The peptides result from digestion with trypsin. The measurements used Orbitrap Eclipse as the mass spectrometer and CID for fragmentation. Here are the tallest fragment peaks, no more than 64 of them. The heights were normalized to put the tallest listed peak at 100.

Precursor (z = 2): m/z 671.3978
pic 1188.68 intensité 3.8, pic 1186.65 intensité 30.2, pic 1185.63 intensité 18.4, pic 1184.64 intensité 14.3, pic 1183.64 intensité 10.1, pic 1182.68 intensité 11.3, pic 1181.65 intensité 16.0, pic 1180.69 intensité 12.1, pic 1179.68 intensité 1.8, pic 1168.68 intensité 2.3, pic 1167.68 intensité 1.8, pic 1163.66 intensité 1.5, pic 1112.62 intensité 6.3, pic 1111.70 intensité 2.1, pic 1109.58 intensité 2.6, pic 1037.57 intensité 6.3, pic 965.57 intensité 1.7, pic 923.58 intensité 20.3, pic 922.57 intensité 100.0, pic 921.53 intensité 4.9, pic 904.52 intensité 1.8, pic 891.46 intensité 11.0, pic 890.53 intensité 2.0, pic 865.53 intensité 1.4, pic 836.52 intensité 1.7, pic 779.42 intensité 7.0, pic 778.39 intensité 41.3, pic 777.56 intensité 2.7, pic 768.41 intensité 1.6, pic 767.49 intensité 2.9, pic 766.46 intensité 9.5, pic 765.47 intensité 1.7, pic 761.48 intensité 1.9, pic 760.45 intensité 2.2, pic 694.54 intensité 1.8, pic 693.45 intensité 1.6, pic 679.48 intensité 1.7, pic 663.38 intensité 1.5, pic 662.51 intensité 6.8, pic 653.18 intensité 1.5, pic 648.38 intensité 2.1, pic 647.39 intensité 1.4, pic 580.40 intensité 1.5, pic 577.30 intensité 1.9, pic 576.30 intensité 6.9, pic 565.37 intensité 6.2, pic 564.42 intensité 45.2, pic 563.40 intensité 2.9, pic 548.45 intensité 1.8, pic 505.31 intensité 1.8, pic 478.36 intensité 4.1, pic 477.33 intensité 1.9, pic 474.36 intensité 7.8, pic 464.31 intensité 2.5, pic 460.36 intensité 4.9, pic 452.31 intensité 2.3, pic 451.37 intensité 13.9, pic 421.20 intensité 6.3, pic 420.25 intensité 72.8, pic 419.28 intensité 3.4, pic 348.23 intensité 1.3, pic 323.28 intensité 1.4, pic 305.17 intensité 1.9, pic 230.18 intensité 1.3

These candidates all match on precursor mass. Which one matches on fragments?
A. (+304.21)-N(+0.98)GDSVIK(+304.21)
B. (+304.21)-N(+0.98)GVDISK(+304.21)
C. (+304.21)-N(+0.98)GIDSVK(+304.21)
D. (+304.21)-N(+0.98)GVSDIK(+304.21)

Candidate D, (+304.21)-N(+0.98)GVSDIK(+304.21). b and y ions matched in the spectrum: 6 for A, 5 for B, 4 for C and 8 for D.

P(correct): 0.99
Peak assignments: 564.42 y2 | 766.46 y4 | 865.53 y5 | 922.57 y6 | 420.25 b1 | 663.38 b4 | 778.39 b5 | 891.46 b6 | 904.52 y6-H2O | 923.58 y6 isotope